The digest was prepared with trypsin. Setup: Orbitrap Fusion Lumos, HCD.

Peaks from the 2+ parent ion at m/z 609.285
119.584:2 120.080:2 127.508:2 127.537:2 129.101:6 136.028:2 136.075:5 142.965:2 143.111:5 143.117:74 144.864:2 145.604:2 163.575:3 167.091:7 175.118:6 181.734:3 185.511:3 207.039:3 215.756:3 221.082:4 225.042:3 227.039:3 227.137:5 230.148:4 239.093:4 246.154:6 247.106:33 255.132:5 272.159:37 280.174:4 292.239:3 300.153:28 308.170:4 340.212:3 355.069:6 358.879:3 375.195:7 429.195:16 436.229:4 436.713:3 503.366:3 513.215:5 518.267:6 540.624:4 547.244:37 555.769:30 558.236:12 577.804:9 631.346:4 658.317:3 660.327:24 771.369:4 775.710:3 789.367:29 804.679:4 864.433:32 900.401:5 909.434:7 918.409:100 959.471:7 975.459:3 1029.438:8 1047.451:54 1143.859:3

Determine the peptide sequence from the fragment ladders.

For precursor m/z 609.285 and charge 2+: neutral mass 1216.555 Da.

y ions: C-terminus first, starting mass water plus a proton (19.018):
y1 175.118: +156.100 = R
y2 246.154: +71.036 = A
y3 375.195: +129.041 = E
y5 547.244: +172.049 = a gap, perhaps D + G
y6 660.327: +113.083 = L/I
y7 789.367: +129.040 = E
y8 918.409: +129.042 = E
y9 1047.451: +129.042 = E
The gap from the last y ion to the whole peptide (MH+) is 170.11, which corresponds to L/I with the terminal +57.02

b ions read from the N-terminal end; the starting point is a proton (1.007):
b2 300.153: +299.146 = a gap, perhaps L/I + W
b3 429.195: +129.042 = E
b4 558.236: +129.041 = E

Sequence with mass gaps: [+57.0215]-LEEEL{172.049}EAR. Each L may be isoleucine.

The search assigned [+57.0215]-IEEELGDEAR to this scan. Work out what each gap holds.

172.049: GD, 172.048 by calculation
Whole peptide: calculated 1216.557 Da, measured 1216.555.

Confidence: 85%
Peaks accounted for:
175.118 → y1
246.154 → y2
375.195 → y3
547.244 → y5
660.327 → y6
789.367 → y7
918.409 → y8
1047.451 → y9
300.153 → b2
429.195 → b3
558.236 → b4
900.401 → y8-H2O
1029.438 → y9-H2O
143.117 → a1
272.159 → a2